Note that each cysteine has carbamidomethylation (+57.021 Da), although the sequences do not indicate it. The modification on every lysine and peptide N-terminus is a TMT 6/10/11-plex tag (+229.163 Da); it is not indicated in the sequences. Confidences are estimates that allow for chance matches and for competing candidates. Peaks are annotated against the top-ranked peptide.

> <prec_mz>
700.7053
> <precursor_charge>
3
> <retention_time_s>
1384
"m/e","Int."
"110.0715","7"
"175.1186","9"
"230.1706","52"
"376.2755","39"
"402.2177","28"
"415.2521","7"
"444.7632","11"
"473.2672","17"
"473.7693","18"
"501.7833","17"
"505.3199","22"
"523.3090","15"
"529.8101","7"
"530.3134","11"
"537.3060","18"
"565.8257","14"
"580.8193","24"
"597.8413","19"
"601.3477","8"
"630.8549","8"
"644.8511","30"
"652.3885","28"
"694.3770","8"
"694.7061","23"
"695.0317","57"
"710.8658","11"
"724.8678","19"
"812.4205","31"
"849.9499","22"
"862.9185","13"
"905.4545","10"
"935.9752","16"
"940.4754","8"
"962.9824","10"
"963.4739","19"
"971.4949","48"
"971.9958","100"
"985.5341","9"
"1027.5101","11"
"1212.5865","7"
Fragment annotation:
- 376.2755: y1
- 505.3199: y2
- 652.3885: y3
- 812.4205: y4
- 940.4754: y5
- 1027.5101: y6
- 1212.5865: y8
- 849.9499: y10++
- 402.2177: b2
- 444.7632: b4++
- 501.7833: b5++
- 537.3060: b6++
- 580.8193: b7++
- 644.8511: b8++
- 724.8678: b9++
- 862.9185: b11++
- 985.5341: b5-NH3
- 694.7061: prec-H2O+++
- 695.0317: prec-NH3+++
- 601.3477: internal KEN
- 230.1706: whole tag
Candidates:
* GDKENASQCFEK - confident
Modifications: only the fixed ones; Monoisotopic mass: 2099.0926 Da; Precursor error: +0.7 ppm; Intensity explained: 57%; Bonds covered: 9 of 11; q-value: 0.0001; Observed mass: 2099.094 Da

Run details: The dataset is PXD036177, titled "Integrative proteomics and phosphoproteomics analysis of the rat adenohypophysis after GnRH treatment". Material from Rattus norvegicus was analysed. The sample: material: adenohypophysis; multiplexed conditions: negative control and GnRH (gonadorelin) treated. The protease here was trypsin. Instrument: Q Exactive HF, HCD.